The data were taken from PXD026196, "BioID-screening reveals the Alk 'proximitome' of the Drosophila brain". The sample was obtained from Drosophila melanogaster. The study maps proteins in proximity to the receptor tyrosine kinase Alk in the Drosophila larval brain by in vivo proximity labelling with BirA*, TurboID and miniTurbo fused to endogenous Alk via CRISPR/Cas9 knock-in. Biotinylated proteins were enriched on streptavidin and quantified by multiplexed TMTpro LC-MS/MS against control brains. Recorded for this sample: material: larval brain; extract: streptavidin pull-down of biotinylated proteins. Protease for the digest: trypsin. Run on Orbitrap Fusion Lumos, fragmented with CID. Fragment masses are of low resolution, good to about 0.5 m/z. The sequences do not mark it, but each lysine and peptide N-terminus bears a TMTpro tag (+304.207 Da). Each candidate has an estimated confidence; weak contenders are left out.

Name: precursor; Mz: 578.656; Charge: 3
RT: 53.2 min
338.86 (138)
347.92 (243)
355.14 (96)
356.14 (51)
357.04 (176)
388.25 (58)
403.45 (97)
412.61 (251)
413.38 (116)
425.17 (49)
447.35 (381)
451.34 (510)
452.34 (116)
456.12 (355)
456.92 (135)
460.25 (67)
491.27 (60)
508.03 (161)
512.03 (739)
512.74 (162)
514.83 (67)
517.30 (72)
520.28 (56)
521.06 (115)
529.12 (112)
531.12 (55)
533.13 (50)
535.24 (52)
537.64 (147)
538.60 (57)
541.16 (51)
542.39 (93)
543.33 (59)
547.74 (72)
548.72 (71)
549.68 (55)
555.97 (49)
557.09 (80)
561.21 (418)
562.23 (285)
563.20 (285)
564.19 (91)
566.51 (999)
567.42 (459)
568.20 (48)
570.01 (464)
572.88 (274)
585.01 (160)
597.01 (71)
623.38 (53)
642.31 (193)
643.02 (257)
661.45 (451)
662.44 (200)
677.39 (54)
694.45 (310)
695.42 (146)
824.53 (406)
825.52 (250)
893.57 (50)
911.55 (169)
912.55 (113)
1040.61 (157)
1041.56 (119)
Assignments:
y1: 451.34
y2: 566.51
y3: 694.45
y3²⁺: 347.92
y6²⁺: 537.64
b2: 491.27
b4: 661.45
b5: 824.53
b6: 911.55
b7: 1040.61
b7²⁺: 521.06
b8²⁺: 585.01
b9²⁺: 642.31
y3-NH3: 677.39
b7-H2O²⁺: 512.03
y5²⁺ or b6²⁺: 456.12
parent-H2O³⁺: 572.88
y1 13C: 452.34
y2 13C: 567.42
b4 13C: 662.44
y3 13C: 695.42
b5 13C: 825.52
b6 13C: 912.55
b7 13C: 1041.56
Call: SVAVYSEQDK
Confidence: 99%
Elemental formula: C64[13C]14H126N14[15N]4O25
Calculated mass: 1732.9493 Da
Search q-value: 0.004
Protein: Pyruvate carboxylase (Pcb, Q0E9E2)
Location: 65-74
Organism: Drosophila melanogaster
Residues the ladder does not order: S1-V2, A3-V4